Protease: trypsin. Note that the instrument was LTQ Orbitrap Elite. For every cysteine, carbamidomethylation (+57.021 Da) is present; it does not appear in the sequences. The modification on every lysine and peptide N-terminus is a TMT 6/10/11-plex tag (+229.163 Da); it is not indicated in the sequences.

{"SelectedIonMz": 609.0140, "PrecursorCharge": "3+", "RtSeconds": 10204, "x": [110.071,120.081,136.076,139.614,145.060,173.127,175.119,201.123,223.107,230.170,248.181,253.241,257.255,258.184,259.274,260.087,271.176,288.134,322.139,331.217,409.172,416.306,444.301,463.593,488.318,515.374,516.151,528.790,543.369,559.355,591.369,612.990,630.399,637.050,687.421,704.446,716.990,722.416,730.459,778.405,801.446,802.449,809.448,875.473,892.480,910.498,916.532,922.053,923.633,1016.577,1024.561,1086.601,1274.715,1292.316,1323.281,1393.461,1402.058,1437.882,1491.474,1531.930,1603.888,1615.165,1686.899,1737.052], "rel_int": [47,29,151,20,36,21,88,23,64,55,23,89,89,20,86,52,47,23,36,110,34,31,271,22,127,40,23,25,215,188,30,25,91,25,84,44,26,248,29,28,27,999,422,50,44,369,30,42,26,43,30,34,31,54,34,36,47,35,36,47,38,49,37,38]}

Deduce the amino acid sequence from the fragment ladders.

The uncharged mass of the precursor at m/z 609.0140 (3+) is 1824.020 Da.

y ladder, read from the C-terminal end, beginning with water plus a proton (19.018):
y1 175.119: +156.101 = R
y? 488.318: +313.199 = a gap, left open
y? 559.355: +71.037 = A
y? 722.416: +163.061 = Y
y? 809.448: +87.032 = S
y? 910.498: +101.050 = T
From the last y ion to the intact peptide (MH+): 914.53 = a gap, left open

b series, reading in from the N-terminus, initial value a proton (1.007):
b1 331.217: +330.210 = T with the terminal +229.16
b2 444.301: +113.084 = L/I
b3 543.369: +99.068 = V
b4 630.399: +87.030 = S
b5 687.421: +57.022 = G
b6 802.449: +115.028 = D
b8 1016.577: +214.128 = a gap, perhaps L/I + T

Given the precursor mass, the b ion at 802.449 and the y ion at 910.498 break bonds that are 113.09 apart: L/I

Sequence with mass gaps: TLVSGDLTSYA[gap 313.199]R. Mass does not tell L from I, so L stands for either.

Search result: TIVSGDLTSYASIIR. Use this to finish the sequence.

SII accounts for the 313.199 gap (calc. 313.200).
The whole peptide comes to 1824.020 Da, against 1824.020 measured.

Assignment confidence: near certain
Peak annotations: 802.449 = b6, 809.448 = y7, 910.498 = y8, 444.301 = b2, 722.416 = y6, 543.369 = b3, 559.355 = y5, 136.076 = Imm-Y, 488.318 = y4, 331.217 = b1, 630.399 = b4, 175.119 = y1, 687.421 = b5, 230.170 = intact tag, 260.087 = int(SGD), 271.176 = y2-NH3, 892.480 = y8-H2O, 1016.577 = b8, 515.374 = a3, 322.139 = int(SYA), 145.060 = int(SG), 409.172 = int(SYAS), 416.306 = a2, 201.123 = int(SI), 173.127 = int(SI-CO)